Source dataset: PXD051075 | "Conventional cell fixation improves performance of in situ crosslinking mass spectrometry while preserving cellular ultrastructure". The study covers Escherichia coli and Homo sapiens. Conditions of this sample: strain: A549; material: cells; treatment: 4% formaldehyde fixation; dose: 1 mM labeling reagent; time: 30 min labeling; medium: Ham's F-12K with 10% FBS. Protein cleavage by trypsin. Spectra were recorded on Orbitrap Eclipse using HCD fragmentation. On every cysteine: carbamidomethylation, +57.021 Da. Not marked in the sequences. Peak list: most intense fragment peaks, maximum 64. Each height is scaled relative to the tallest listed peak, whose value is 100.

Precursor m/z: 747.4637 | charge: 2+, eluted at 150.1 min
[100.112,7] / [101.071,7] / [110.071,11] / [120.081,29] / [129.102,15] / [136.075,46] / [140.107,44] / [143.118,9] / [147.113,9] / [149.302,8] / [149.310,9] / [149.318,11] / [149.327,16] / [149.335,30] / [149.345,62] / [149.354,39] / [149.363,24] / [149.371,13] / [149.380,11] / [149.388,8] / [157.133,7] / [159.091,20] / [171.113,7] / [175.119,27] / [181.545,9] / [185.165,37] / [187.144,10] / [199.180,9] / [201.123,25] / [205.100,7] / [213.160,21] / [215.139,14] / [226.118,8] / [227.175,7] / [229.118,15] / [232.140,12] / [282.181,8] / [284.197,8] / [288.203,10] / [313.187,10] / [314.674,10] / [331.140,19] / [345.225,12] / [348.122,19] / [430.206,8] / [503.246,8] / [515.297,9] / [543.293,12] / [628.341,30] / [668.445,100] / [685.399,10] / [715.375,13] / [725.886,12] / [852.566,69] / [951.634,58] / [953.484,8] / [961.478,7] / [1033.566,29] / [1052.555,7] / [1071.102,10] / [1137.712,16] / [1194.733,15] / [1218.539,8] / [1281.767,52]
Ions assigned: 159.091: imm. W; 175.119: y1; 185.165: a2; 213.160: b2; 232.140: y2; 282.181: b3-H2O; 284.197: int IIG; 331.140: int SGW; 345.225: y3; 430.206: int VSGW; 515.297: a5; 543.293: b5; 668.445: y6; 852.566: y7; 951.634: y8; 1137.712: y9; 1194.733: y10; 1281.767: y11
Proposed peptide: LVSGWVK[Propionyl]PIIIGR, probable
PTMs: propionylation on K7
Mass error: -0.1 ppm
Intensity explained: 41%
Species: Homo sapiens
Stretches of unproven order: L1-V2, P8-I10